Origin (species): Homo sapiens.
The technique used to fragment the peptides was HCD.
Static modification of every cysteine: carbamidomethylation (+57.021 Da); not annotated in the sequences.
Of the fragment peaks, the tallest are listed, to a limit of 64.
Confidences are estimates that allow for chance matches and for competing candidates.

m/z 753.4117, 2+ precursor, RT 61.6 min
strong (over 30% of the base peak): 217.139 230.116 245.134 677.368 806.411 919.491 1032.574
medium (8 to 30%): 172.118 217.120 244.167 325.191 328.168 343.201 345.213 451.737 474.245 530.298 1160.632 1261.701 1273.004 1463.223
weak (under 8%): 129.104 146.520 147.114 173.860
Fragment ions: 129.104: y1-H2O, 147.114: y1, 217.139: a2, 230.116: int(TQ), 244.167: y2, 245.134: b2, 325.191: int(LTQ-H2O), 328.168: b3-H2O, 343.201: int(LTQ), 345.213: y3, 451.737: y8-NH3²⁺, 474.245: b4, 530.298: y5, 677.368: y6, 806.411: y7, 919.491: y8, 1032.574: y9, 1160.632: y10, 1261.701: y11
Best hit: MLTQILEFGQTPK
Match probability: 0.99
Modified residues: none
Calculated mass: 1504.7960 Da
Order taken from the database: M1-L2, G9-Q10